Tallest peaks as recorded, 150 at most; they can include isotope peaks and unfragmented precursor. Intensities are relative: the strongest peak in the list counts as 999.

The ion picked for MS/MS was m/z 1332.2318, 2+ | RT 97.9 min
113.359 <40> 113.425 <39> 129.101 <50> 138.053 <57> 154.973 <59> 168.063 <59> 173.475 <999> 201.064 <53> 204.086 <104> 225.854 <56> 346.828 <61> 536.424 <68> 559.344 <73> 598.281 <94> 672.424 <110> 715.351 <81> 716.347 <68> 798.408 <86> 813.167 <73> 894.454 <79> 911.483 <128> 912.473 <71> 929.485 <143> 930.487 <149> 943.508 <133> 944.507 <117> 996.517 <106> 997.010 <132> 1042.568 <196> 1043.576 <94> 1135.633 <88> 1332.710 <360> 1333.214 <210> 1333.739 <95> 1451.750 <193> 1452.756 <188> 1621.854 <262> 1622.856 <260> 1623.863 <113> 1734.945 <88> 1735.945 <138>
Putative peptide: VPGTTTSATLIGLTSGASYNVIVEALK, probability 90%
Modified residues: none
Calculated monoisotopic mass: 2662.4429 Da
Precursor mass error: +2.3 ppm
Share of listed intensity explained: 44%
Protein: Fibronectin (ROHU_018088, A0A498NCX8)
Residues: 2113-2139
Observed mass: 2662.449 Da
Fragment assignments: 559.34 y5+, 672.42 y6+ +I, 1135.63 y10+, 1451.75 y14+, 1621.85 y16+ +GL, 1734.95 y17+ +I, 715.35 b8+, 929.49 b10+ +TL, 1042.57 b11+ +I, 129.10 y1-H2O+, 798.41 b9-H2O+, 911.48 b10-H2O+, 930.49 b10+ 13C, 1043.58 b11+ 13C, 1452.76 y14+ 13C, 1622.86 y16+ 13C, 1623.86 y16+ 13C2, 1735.95 y17+ 13C

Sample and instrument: The sample was prepared from Labeo rohita. Sample details: material: intestine tissue; treatment: vehicle (PBS injection); time: 48 hours post infection. Digest: trypsin. Fragment spectra were generated by HCD and measured on Orbitrap Fusion.